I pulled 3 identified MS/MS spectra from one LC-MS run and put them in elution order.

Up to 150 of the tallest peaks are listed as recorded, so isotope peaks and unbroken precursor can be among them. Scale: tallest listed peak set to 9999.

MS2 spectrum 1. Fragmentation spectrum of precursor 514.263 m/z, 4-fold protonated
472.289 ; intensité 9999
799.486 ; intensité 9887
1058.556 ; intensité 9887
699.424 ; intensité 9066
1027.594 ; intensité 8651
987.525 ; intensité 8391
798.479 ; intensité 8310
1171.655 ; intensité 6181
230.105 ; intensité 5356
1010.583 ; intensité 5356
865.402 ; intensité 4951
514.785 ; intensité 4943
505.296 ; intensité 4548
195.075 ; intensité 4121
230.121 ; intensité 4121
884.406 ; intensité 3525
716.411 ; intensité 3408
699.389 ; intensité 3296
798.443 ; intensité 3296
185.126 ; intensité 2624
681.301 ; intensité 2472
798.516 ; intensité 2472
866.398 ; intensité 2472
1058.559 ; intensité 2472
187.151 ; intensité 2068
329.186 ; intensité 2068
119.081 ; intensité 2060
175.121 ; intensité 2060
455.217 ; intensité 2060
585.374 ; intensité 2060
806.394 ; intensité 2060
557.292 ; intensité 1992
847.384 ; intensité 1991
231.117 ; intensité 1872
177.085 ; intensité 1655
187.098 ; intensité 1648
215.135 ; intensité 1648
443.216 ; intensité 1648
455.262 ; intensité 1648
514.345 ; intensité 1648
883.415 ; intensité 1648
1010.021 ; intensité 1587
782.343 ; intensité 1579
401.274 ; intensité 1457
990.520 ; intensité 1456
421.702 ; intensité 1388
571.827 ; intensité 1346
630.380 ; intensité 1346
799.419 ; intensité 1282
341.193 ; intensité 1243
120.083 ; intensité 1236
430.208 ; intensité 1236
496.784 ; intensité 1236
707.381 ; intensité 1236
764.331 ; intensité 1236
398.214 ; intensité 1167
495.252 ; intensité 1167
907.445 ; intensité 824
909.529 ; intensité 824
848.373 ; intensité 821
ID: M[Oxidation]GHLPETTLAGDVSTQKPR
Estimated probability: 0.85
Other contenders: none in contention
Mods: oxidation on M1; Theoretical neutral mass: 2053.0262 Da; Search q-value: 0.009
Peak assignments: 175.121 -> y1, 455.217 -> b4, 455.262 -> internal TQKP, 681.301 -> b6, 699.389 -> y6-17, 716.411 -> y6, 764.331 -> b7-18, 782.343 -> b7, 798.443 -> y7-17, 865.402 -> b8-18, 866.398 -> b8-18 isotope, 883.415 -> b8, 987.525 -> y9, 1058.559 -> y10, 1171.655 -> y11

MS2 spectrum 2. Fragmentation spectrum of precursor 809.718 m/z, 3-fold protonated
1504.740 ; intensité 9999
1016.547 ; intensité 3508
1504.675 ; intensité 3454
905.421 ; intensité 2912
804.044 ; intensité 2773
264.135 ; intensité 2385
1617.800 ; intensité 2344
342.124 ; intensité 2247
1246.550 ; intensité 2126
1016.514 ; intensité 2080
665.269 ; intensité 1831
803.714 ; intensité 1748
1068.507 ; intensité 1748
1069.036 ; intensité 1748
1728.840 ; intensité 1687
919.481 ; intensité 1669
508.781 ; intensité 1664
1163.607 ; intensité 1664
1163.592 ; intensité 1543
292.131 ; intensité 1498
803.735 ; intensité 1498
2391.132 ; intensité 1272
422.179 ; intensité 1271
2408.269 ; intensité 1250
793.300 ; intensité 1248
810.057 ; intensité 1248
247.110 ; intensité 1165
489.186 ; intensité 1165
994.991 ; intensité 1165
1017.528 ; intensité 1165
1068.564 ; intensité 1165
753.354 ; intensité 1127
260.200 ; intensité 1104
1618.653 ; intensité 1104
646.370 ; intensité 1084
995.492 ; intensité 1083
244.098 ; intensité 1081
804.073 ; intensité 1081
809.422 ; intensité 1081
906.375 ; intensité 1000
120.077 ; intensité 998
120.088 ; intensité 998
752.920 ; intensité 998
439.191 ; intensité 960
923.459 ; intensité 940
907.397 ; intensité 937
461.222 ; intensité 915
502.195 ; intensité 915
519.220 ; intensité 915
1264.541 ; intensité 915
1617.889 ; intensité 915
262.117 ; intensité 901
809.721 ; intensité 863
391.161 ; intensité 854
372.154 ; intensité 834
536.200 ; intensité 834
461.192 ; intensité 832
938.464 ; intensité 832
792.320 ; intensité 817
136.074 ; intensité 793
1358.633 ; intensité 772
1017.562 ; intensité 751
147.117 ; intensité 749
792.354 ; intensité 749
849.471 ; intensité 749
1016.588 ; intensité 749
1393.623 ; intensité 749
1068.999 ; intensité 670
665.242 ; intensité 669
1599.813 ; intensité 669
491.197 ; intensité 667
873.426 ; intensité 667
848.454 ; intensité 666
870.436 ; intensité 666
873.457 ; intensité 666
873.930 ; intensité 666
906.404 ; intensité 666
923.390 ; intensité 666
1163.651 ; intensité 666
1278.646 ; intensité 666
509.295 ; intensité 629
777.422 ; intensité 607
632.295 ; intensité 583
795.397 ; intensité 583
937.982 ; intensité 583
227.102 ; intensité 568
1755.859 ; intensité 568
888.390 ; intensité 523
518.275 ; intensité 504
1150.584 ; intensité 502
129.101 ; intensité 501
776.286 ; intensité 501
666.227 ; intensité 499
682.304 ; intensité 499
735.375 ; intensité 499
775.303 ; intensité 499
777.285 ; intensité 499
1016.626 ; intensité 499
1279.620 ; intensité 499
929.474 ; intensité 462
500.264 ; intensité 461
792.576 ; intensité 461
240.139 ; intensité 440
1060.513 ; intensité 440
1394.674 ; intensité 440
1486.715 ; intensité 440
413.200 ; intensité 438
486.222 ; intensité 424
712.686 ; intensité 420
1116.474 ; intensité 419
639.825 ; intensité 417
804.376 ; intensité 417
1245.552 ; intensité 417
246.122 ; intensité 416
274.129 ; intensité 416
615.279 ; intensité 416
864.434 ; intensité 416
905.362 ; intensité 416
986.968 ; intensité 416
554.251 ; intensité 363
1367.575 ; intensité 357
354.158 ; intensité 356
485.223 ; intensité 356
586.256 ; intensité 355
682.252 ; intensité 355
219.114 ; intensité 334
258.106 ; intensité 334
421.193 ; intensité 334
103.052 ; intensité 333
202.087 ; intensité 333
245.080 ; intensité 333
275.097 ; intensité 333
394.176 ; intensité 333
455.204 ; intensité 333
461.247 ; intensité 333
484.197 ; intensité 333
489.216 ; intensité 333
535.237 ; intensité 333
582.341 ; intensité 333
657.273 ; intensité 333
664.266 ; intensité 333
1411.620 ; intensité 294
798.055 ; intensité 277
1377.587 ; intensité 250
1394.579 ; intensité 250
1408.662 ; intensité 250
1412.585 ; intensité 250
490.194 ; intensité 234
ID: QYFNEQLPEDFPAAMKEELK
Estimated probability: 0.99
Other contenders: none in contention
Mods: none; Theoretical neutral mass: 2426.1464 Da; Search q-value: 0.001
Peak assignments: 129.101 -> y1-18, 136.074 -> immonium Y, 227.102 -> internal PE, 260.200 -> y2, 264.135 -> a2, 292.131 -> b2, 372.154 -> internal NEQ, 391.161 -> internal FNE, 421.193 -> b3-18, 422.179 -> b3-17, 439.191 -> b3, 500.264 -> y4-18, 508.781 -> y9^2, 518.275 -> y4, 519.220 -> internal FNEQ, 535.237 -> b4-18, 586.256 -> internal PEDFP, 639.825 -> y11^2, 646.370 -> y5, 664.266 -> b5-18, 665.269 -> b5-17, 712.686 -> y18^3, 777.422 -> y6, 792.320 -> b6-18, 793.300 -> b6-17, 803.714 -> p-18^3, 804.044 -> p-18^3 isotope, 804.376 -> p-18^3 2nd isotope, 809.721 -> p^3, 810.057 -> p^3 isotope, 848.454 -> y7, 864.434 -> y15-18^2, 873.457 -> y15^2, 905.421 -> b7-18, 906.404 -> b7-17, 919.481 -> y8, 937.982 -> y16^2, 994.991 -> y17^2, 995.492 -> y17^2 isotope, 1016.547 -> y9, 1068.507 -> y18^2, 1163.607 -> y10, 1246.550 -> b10-18, 1264.541 -> b10, 1278.646 -> y11, 1393.623 -> b11-18, 1394.579 -> b11-17, 1411.620 -> b11, 1486.715 -> y13-18, 1504.740 -> y13, 1599.813 -> y14-18, 1617.800 -> y14, 1728.840 -> y15-17

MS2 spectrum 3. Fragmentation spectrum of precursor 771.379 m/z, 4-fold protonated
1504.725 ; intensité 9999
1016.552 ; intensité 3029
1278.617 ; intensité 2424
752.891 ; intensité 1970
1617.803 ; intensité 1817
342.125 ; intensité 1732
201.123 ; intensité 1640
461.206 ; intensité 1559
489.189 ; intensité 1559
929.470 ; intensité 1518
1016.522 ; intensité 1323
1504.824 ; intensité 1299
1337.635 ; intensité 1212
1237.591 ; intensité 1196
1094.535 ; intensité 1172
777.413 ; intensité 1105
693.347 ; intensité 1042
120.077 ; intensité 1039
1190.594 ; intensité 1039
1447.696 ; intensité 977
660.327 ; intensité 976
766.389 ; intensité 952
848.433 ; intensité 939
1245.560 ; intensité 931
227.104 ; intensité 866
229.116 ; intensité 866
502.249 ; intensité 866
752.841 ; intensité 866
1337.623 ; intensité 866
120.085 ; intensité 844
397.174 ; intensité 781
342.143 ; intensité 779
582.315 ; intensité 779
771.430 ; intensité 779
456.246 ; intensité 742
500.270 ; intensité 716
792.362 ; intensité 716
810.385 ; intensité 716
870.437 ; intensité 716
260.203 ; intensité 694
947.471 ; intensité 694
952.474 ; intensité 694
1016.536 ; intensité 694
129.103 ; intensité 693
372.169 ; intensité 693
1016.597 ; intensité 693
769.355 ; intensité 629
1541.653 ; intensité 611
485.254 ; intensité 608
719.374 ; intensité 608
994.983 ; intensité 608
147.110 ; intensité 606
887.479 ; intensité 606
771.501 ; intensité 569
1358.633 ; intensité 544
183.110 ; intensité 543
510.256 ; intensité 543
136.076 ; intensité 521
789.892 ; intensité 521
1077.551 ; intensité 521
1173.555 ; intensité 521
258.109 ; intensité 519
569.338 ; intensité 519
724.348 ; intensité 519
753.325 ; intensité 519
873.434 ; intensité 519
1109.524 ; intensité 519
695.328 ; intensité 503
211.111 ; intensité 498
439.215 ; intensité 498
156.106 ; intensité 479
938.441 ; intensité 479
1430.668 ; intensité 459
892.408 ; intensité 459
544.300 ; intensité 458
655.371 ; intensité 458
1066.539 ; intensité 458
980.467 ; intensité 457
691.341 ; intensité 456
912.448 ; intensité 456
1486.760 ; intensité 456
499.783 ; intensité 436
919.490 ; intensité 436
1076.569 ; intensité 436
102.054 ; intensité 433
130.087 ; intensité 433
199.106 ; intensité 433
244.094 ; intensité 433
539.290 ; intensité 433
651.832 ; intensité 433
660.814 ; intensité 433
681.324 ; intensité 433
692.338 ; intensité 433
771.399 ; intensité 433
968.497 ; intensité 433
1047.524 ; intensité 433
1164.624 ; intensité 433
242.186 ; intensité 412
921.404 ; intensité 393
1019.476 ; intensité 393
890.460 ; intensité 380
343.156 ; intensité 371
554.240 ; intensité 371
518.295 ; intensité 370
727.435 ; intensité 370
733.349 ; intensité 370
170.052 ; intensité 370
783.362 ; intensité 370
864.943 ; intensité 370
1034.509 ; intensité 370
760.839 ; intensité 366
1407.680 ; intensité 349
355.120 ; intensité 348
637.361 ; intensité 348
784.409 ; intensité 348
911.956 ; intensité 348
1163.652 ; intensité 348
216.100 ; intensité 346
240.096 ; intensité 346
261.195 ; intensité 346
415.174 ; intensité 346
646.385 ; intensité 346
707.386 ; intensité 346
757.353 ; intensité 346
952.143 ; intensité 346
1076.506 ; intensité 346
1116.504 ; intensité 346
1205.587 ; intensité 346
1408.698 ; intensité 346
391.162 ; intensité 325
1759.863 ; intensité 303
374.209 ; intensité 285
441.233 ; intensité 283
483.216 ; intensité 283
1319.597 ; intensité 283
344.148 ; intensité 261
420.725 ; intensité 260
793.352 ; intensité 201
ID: EVGELKQYFNEQLPEDFPAAMKEELK
Estimated probability: 0.90
Other contenders: none in contention
Mods: none; Theoretical neutral mass: 3081.5005 Da; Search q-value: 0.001
Peak assignments: 102.054 -> a1, 129.103 -> y1-18, 130.087 -> y1-17, 136.076 -> immonium Y, 147.110 -> y1, 201.123 -> a2, 211.111 -> b2-18, 229.116 -> b2, 240.096 -> internal EQ-18, 242.186 -> y2-18, 244.094 -> internal NE, 258.109 -> internal EQ, 342.125 -> internal PED, 391.162 -> internal FNE, 397.174 -> b4-18, 415.174 -> b4, 500.270 -> y4-18, 502.249 -> y13^3, 510.256 -> b5-18, 582.315 -> y10^2, 646.385 -> y5, 660.327 -> b11-18^2, 660.814 -> b11-17^2, 695.328 -> y12-18^2, 724.348 -> b12-18^2, 733.349 -> b12^2, 777.413 -> y6, 784.409 -> b7, 789.892 -> b13^2, 848.433 -> y7, 873.434 -> y15^2, 919.490 -> y8, 929.470 -> b8-18, 947.471 -> b8, 952.143 -> y24^3, 952.474 -> y24^3 isotope, 994.983 -> y17^2, 1016.552 -> y9, 1094.535 -> b9, 1109.524 -> b19-17^2, 1190.594 -> b10-18, 1278.617 -> y11, 1319.597 -> b11-18, 1337.635 -> b11, 1407.680 -> y12, 1447.696 -> b12-18, 1504.725 -> y13, 1617.803 -> y14

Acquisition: Sample source (organism): Opisthorchis viverrini. Conditions of this sample: material: 120k extracellular vesicles from adult worm excretory/secretory products; medium: RPMI 1640 with 1% glucose; extract: surface peptides (trypsin shaving). enzyme=trypsin. Spectra from TripleTOF 6600.